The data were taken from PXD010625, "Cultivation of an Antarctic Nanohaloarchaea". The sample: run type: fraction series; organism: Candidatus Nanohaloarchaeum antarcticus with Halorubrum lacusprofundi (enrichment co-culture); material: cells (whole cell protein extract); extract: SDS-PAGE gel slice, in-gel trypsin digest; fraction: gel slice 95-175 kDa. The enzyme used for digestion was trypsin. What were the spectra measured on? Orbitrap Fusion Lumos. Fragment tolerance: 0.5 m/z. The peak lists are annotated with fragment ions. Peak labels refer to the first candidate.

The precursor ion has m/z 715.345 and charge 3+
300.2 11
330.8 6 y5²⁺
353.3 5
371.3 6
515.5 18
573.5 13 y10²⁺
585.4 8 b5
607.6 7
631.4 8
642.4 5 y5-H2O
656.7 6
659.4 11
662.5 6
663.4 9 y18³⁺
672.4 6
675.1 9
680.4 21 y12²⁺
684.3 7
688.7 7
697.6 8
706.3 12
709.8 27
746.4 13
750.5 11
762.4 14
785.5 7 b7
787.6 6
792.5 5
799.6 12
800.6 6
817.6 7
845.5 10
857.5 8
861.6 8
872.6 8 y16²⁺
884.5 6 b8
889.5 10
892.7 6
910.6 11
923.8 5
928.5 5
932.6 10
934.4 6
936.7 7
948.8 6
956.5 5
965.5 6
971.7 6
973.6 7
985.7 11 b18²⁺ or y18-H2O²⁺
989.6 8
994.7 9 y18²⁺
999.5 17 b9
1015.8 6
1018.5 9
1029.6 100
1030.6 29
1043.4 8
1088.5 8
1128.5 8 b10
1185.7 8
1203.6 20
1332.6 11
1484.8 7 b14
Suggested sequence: RDELAEAVDEAAVDEARER
Confidence: confident, 99%
Could also be: none in contention
Modifications: none
Molecular formula: C86H142N28O36
Theoretical neutral mass: 2143.0142 Da
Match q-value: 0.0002
Observed mass: 2143.013 Da